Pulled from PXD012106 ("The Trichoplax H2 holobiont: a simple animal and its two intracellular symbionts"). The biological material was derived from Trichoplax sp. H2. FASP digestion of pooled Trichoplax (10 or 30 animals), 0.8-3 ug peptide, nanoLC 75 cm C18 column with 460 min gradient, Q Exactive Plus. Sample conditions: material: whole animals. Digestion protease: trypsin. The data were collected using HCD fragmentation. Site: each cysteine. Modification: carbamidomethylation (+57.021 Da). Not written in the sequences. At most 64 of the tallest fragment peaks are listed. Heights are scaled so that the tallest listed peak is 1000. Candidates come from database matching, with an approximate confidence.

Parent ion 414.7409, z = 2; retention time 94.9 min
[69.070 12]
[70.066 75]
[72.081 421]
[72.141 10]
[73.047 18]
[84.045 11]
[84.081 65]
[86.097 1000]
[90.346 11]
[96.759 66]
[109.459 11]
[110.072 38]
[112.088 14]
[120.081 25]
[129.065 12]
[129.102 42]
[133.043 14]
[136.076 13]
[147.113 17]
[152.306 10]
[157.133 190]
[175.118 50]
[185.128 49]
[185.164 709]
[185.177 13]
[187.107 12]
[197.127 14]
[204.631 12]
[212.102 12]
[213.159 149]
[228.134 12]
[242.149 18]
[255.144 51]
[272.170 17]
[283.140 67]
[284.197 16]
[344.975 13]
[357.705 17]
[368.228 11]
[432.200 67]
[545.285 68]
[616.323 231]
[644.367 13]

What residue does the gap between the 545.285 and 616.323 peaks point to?
A difference of 71.038 is observed; it matches alanine (A), residue mass 71.037.

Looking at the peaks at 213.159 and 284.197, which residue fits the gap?
The step is 71.038; alanine (A) has residue mass 71.037 and matches it.

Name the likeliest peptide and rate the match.
* VIALCPR (prob. 99%)

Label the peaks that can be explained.
ion	m/z
imm(L/I)	86.097
a2	185.164
imm(V)	72.081
y5	616.323
internal IA-CO	157.133
b2	213.159
imm(P)	70.066
y4	545.285
y3	432.200
y2-NH3	255.144
y1	175.118
internal IA	185.128
y2	272.170
b3	284.197
imm(C(cam))	133.043
imm(R-NH3)	112.088

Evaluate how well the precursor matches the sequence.
Calculation gives m/z 414.7416, hence an error of -1.8 ppm.